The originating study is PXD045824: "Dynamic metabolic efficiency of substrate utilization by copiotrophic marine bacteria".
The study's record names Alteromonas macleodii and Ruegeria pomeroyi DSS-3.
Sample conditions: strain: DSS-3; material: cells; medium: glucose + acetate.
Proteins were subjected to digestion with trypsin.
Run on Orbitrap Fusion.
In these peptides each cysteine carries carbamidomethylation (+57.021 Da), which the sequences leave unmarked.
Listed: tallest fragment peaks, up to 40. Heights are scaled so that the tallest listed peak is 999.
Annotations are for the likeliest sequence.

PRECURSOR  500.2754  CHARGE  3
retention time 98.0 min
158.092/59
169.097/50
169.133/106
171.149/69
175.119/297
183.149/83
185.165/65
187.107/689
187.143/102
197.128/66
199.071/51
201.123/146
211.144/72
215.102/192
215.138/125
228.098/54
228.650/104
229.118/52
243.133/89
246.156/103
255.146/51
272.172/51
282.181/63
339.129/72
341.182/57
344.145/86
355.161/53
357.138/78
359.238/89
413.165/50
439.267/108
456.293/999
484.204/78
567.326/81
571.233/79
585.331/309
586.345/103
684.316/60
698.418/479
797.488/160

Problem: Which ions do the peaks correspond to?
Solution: y1-NH3 (158.09); y1 (175.12); PL-CO internal (183.15); a2 (187.11); SL internal (201.12); PL internal (211.14); b2 (215.10); IE-CO internal (215.14); y4²⁺ (228.65); VE internal (229.12); IE internal (243.13); y2 (246.16); PLA internal (282.18); b3 (344.15); y3 (359.24); b4-H2O (413.17); y4-NH3 (439.27); y4 (456.29); b5-H2O (484.20); y5-H2O (567.33); b6-H2O (571.23); y5 (585.33); b7-H2O (684.32); y6 (698.42); y7 (797.49)

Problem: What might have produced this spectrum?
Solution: DVESASLVIEPLAR
Confidence: 99%